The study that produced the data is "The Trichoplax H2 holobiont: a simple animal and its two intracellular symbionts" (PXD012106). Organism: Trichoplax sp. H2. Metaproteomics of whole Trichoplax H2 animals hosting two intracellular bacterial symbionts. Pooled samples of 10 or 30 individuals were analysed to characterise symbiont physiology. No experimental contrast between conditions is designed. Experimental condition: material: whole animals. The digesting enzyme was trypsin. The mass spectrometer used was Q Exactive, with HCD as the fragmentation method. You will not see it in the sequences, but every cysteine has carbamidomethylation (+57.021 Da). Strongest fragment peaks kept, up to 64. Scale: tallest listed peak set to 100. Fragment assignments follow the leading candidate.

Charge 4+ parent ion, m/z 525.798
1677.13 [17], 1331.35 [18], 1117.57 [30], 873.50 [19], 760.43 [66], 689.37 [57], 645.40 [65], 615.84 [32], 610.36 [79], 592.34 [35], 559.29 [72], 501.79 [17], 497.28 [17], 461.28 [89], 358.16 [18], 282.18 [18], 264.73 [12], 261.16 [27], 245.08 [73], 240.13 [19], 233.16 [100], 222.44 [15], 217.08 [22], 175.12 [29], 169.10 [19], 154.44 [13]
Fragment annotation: 169.10 -> AP internal; 175.12 -> y(1); 217.08 -> DE-CO internal; 233.16 -> IF-CO internal; 240.13 -> b(2)-H2O; 245.08 -> DE internal; 261.16 -> IF internal; 282.18 -> PAI internal; 358.16 -> IDE internal; 461.28 -> y(4); 497.28 -> b(5); 501.79 -> y(9)++; 559.29 -> y(10)++; 592.34 -> b(6)-H2O; 610.36 -> b(6); 615.84 -> y(11)++; 645.40 -> y(6); 689.37 -> y(12)++; 760.43 -> y(7); 873.50 -> y(8); 1117.57 -> y(10)
First choice: EKAPAIIFIDELDAIGTKR, 99%
Modifications: none
Chemical formula: C95H158N24O29
Share of listed intensity explained: 92%
Protein match: AAA+ ATPase domain-containing protein (TRIADDRAFT_49668, B3RLD8)
Position in protein: 242-260
Neutral mass: 2099.163 Da
Residues the ladder does not order: E1-A5, A14-I15, G16-K18